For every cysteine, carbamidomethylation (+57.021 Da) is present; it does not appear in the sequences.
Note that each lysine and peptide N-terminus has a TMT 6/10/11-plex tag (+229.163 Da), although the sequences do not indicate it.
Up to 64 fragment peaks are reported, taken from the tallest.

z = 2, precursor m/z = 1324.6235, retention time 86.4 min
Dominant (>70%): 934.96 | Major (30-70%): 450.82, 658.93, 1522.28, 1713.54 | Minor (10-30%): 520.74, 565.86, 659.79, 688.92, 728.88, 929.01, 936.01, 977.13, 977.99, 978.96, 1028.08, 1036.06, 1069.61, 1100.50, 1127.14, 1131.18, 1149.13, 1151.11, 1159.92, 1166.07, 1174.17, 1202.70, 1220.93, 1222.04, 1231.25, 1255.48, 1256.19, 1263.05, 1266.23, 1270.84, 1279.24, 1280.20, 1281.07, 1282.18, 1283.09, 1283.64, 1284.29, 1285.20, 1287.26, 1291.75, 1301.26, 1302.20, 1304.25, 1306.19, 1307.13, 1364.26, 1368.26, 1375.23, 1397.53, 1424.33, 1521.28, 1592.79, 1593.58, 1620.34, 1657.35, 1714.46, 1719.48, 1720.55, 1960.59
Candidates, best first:
#1 GCIEMDTLNEEVVSLYN(+0.98)FER (90%)
Mods: deamidation on N17
Chemical formula: C111[13C]4H179N26[15N]O40S2
Backbone bonds with an ion: 11 of 19
Protein: Laminin subunit alpha-5 (LAMA5, O15230)
Position in protein: 2898-2917
Taxon: Homo sapiens
Observed mass: 2647.232 Da
Residues the ladder does not order: G1-E4, M5-D6, N9-E10, S14-L15, F18-R20
Identified fragments: 450.82: y3 | 565.86: y4 | 728.88: y5 | 929.01: y7 | 1028.08: y8 | 1127.14: y9 | 1256.19: y10 | 1713.54: y14 | 688.92: b4 | 934.96: b6 | 1036.06: b7 | 1149.13: b8 | 1521.28: b11 | 1620.34: b12 | 1719.48: b13 | 1368.26: y11-NH3 | 1131.18: b8-H2O | 1375.23: b10-NH3 | 936.01: b6 13C | 1714.46: y14 13C | 1720.55: b13 13C

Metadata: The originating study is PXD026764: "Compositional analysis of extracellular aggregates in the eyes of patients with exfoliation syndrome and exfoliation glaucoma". Species sampled: Homo sapiens. enzyme=trypsin. The instrument in this experiment was Orbitrap Fusion; ions were fragmented by CID. Fragments were measured at unit resolution, so match them within 0.5 m/z.